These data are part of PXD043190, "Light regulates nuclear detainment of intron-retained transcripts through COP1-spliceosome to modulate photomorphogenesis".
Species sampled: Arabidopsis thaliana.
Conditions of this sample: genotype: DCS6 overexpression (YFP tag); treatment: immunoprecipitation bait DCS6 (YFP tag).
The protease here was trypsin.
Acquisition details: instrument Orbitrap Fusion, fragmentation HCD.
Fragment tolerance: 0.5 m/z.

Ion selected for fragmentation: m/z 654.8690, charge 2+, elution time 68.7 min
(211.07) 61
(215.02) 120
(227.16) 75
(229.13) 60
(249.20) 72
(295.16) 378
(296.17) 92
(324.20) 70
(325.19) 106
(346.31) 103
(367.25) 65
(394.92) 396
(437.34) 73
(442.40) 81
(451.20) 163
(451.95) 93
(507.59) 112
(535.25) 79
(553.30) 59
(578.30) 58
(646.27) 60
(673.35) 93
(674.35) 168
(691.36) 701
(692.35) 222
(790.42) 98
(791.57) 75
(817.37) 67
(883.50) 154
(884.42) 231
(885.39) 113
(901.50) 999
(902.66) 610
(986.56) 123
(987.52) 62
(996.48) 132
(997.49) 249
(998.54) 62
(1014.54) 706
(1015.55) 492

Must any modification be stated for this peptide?
No modification to report.

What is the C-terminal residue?
Tyrosine, Y.

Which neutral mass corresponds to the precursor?
1307.723 Da [(m/z − 1.00728) × 2].

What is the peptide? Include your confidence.
QTHPNLPLILY - 99%

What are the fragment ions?
295.16  y2
367.25  b3
578.30  b5
691.36  b6
346.31  b6++
394.92  b7++
901.50  b8
451.20  b8++
1014.54  b9
673.35  b6-H2O
674.35  b6-NH3
883.50  b8-H2O
884.42  b8-NH3
996.48  b9-H2O
997.49  b9-NH3
986.56  a9
692.35  b6 isotope
885.39  b8-NH3 isotope
902.66  b8 isotope
998.54  b9-NH3 isotope
1015.55  b9 isotope

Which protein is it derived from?
Uroporphyrinogen decarboxylase 2, chloroplastic (HEME2, O22886), residues 283 to 293 (not unique: other genes encoding it, 3).

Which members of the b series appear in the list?
b3, b5, b6, b7, b8 and b9.